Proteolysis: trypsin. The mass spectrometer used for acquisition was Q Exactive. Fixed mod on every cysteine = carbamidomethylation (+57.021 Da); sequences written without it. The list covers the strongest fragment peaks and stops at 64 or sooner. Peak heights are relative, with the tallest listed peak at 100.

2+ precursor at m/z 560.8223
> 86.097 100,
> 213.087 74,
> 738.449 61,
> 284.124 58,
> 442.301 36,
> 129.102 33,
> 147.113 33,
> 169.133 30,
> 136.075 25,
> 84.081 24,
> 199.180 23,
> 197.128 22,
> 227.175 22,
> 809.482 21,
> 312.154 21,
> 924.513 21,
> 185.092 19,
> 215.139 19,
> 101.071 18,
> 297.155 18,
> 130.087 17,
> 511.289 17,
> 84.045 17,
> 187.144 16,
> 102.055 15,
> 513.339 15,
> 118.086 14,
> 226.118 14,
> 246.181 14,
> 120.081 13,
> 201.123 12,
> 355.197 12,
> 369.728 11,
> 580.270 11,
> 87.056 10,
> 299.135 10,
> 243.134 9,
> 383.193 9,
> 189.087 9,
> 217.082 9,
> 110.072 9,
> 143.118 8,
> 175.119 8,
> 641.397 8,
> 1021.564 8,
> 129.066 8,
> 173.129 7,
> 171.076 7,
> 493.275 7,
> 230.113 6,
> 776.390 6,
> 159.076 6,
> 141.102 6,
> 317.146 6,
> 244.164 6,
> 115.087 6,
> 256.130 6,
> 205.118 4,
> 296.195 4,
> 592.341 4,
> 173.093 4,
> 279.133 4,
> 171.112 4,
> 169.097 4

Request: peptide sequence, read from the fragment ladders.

The precursor appears at m/z 560.8223 with charge 2+; its neutral mass is 1119.630 Da.

y-ion ladder, read starting at the C-terminus, from H2O plus a proton (19.018):
y1 147.113: +128.095 = K
y2 246.181: +99.068 = V
y4 442.301: +196.120 = a gap that could be P + V
y5 513.339: +71.038 = A
y6 641.397: +128.058 = Q
y7 738.449: +97.052 = P
y8 809.482: +71.033 = A
y9 924.513: +115.031 = D
y10 1021.564: +97.051 = P
Last y ion to MH+: 99.07 = V

b series, read from the N-terminus, starting from a proton (1.007):
b2 197.128: +196.121 = a gap that could be P + V
b3 312.154: +115.026 = D
b4 383.193: +71.039 = A
b? 776.390: +393.197 = a stretch of undetermined residues
Step from the final b ion to the whole peptide (MH+ - H2O): 326.24 = a stretch of undetermined residues

From b 776.390, y 442.301 and the neutral mass: 97.05 = P
From b 776.390, y 246.181 and the neutral mass: 99.07 = V

The peptide assignment is VPDAPQAPVVK, for which the calculated mass is 1119.629 Da.

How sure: 0.99
Ions assigned: {"738.449": "y(7)", "284.124": "internal-PDA", "442.301": "y(4)", "129.102": "y(1)-H2O", "147.113": "y(1)", "169.133": "a(2)", "84.081": "immonium K-NH3", "197.128": "b(2)", "809.482": "y(8)", "312.154": "b(3)", "924.513": "y(9)", "101.071": "immonium Q", "297.155": "internal-APQ", "130.087": "y(1)-NH3", "511.289": "y(10)++", "84.045": "immonium Q-NH3", "513.339": "y(5)", "246.181": "y(2)", "355.197": "a(4)", "369.728": "y(7)++", "580.270": "internal-PDAPQA", "383.193": "b(4)", "641.397": "y(6)", "1021.564": "y(10)", "493.275": "internal-PQAPV", "776.390": "b(8)", "296.195": "internal-PVV", "592.341": "internal-PQAPVV"}